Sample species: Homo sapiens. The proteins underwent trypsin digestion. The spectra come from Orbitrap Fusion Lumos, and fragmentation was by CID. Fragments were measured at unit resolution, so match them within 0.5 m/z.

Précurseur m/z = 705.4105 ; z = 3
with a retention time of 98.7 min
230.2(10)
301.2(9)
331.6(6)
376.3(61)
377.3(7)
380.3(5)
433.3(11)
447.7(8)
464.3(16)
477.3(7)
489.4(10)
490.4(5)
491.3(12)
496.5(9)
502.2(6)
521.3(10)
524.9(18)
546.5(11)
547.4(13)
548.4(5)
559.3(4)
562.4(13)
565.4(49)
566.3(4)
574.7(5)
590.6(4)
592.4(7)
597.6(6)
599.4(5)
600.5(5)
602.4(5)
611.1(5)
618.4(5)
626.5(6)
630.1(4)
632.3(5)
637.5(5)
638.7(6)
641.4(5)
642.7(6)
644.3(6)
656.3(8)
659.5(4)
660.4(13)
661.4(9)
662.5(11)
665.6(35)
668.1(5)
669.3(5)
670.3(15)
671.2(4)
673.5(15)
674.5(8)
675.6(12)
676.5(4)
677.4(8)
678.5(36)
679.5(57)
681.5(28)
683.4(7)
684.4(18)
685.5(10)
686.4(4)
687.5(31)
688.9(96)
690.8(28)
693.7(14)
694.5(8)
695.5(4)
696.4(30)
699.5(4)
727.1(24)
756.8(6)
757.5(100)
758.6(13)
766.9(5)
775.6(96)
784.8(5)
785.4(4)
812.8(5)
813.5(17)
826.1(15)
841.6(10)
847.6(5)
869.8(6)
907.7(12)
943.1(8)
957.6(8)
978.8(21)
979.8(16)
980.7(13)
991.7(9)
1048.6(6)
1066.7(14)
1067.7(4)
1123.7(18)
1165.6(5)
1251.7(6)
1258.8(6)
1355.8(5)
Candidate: [+229.1629]-AYTPPPPLGPHPNLGK[+229.1629]
Conf.: 99%
Monoisotopic mass: 2113.2090 Da; Mass error: +0.3 ppm; Cleavages seen: 14 of 15; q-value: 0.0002; Protein match: Probable helicase with zinc finger domain (HELZ, P42694); Taxon: Homo sapiens
Ion assignments: 757.5 -> y5 | 775.6 -> y13 2+ | 376.3 -> y1 | 679.5 -> b11 2+ | 565.4 -> b3 | 678.5 -> y11 2+ | 727.1 -> y12 2+ | 1123.7 -> b9 | 524.9 -> y8 2+ or b8-H2O 2+ | 464.3 -> b2 | 826.1 -> y14 2+ | 1066.7 -> b8 | 758.6 -> y5 M+1 | 660.4 -> y4 | 562.4 -> b9 2+ | 547.4 -> b3-H2O | 907.7 -> y15 2+ | 433.3 -> y2 | 662.5 -> b4 | 546.5 -> y3 | 841.6 -> b14 2+ | 301.2 -> b1 | 496.5 -> y7 2+ | 991.7 -> y7 | 377.3 -> y1 M+1 | 1258.8 -> y10 | 548.4 -> b3-H2O M+1 | 1355.8 -> y11 | 611.1 -> b10 2+ | 566.3 -> b3 M+1 | 630.1 -> y10 2+ | 1067.7 -> b8 M+1